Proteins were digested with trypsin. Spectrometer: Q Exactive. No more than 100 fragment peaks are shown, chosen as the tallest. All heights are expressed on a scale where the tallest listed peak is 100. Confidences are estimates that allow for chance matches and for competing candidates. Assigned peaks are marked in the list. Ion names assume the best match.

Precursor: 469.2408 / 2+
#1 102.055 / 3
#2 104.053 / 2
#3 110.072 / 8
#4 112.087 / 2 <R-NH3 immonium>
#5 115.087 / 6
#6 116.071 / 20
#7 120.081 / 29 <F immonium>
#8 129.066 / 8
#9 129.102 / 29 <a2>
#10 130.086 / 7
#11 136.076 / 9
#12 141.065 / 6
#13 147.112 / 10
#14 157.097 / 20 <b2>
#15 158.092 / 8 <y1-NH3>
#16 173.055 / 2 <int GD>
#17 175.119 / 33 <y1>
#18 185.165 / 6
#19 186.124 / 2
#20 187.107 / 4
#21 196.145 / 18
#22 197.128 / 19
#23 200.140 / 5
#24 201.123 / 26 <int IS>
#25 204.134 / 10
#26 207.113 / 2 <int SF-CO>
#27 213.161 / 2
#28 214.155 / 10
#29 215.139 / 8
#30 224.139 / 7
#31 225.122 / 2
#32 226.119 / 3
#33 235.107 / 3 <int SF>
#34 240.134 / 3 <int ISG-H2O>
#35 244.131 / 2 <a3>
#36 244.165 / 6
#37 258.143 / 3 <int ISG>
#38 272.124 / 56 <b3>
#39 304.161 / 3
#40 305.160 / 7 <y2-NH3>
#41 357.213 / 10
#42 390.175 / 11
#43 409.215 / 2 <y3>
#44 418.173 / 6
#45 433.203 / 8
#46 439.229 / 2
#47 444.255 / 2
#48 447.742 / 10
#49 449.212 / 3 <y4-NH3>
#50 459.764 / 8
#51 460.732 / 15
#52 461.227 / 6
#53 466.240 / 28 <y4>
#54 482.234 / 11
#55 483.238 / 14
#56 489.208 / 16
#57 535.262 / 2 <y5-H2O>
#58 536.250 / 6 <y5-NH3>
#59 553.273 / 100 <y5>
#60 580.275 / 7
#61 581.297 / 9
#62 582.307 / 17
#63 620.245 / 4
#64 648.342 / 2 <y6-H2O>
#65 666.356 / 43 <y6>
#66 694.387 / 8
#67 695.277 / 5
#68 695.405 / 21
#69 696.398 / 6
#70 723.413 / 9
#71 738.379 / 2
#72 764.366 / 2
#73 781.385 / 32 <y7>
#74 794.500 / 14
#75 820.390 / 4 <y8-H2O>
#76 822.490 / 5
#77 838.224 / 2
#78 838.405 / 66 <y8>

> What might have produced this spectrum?
VGDISGSFR (99%)

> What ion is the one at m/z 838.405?
The peak at m/z 838.405 is y8: the last 8 residues (GDISGSFR), charge 1+.

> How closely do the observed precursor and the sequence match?
Expected m/z 469.2405; deviation +0.6 ppm.

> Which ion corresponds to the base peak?
m/z: 553.273 | Ion: y5 | Description: the last 5 residues (SGSFR), charge 1+

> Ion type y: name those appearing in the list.
y1, y3, y4, y5, y6, y7 and y8.